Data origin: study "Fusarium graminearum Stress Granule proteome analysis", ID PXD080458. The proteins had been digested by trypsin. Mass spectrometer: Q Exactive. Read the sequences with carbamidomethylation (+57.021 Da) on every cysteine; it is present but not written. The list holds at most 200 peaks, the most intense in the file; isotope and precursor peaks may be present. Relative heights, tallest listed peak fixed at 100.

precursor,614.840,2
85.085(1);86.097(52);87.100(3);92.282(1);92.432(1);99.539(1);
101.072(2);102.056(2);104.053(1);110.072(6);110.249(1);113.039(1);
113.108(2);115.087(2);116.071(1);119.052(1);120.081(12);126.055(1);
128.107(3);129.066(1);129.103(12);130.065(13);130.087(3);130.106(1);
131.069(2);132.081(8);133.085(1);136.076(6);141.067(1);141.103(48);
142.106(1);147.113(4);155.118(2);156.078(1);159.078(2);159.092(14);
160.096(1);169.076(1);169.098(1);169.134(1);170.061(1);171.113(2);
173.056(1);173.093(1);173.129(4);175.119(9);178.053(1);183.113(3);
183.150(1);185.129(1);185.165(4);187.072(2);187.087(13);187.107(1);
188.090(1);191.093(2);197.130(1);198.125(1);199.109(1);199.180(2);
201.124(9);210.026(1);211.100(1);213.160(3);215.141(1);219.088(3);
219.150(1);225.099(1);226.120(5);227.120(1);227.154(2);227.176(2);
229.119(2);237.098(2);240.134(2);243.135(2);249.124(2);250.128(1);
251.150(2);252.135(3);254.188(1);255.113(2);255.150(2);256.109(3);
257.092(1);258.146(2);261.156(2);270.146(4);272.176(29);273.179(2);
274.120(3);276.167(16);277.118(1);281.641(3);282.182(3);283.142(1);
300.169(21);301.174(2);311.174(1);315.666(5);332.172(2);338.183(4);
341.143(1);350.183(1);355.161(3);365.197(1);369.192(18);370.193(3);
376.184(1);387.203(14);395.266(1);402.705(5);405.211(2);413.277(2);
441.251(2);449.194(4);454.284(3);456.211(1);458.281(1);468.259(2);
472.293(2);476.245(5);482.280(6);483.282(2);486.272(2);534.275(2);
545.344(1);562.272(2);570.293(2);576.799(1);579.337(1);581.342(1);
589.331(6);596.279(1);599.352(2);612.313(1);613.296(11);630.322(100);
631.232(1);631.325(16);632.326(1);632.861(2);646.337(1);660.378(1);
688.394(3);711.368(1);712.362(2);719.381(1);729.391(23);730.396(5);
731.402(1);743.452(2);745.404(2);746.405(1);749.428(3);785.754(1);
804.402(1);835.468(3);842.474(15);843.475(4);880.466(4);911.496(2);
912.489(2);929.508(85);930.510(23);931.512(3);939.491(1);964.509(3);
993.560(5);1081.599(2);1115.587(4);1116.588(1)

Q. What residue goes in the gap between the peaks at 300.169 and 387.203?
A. Measured gap 87.034 versus residue mass 87.032: a match to serine (S).

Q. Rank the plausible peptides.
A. LWSLVPQETR (0.99)

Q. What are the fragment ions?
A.
m/z 86.097: immonium L/I
m/z 87.100: immonium L/I iso1
m/z 101.072: immonium Q
m/z 102.056: immonium E
m/z 159.092: immonium W
m/z 160.096: immonium W iso1
m/z 169.134: internal-VP-CO
m/z 173.129: internal-SL-CO
m/z 175.119: y1
m/z 183.113: internal-SL-H2O
m/z 185.165: internal-LV-CO
m/z 197.130: internal-VP
m/z 198.125: internal-PQ-CO
m/z 201.124: internal-SL
m/z 213.160: internal-LV
m/z 226.120: internal-PQ
m/z 227.120: internal-PQ iso1
m/z 256.109: internal-WS-H2O
m/z 272.176: a2
m/z 273.179: a2 iso1
m/z 274.120: internal-WS
m/z 276.167: y2
m/z 300.169: b2
m/z 301.174: b2 iso1
m/z 315.666: y5^2
m/z 355.161: internal-PQE
m/z 365.197: y6^2
m/z 369.192: b3-H2O
m/z 370.193: b3-H2O iso1
m/z 387.203: b3
m/z 405.211: y3
m/z 456.211: internal-PQET
m/z 482.280: b4-H2O
m/z 483.282: b4-H2O iso1
m/z 486.272: internal-WSLV
m/z 581.342: b5-H2O
m/z 599.352: b5
m/z 612.313: y5-H2O
m/z 630.322: y5
m/z 631.325: y5 iso1
m/z 632.326: y5 iso2
m/z 712.362: y6-NH3
m/z 729.391: y6
m/z 730.396: y6 iso1
m/z 731.402: y6 iso2
m/z 842.474: y7
m/z 843.475: y7 iso1
m/z 911.496: y8-H2O
m/z 929.508: y8
m/z 930.510: y8 iso1
m/z 931.512: y8 iso2
m/z 1115.587: y9
m/z 1116.588: y9 iso1

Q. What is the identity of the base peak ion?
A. m/z 630.322, ion y5, the last 5 residues (PQETR), charge 1+.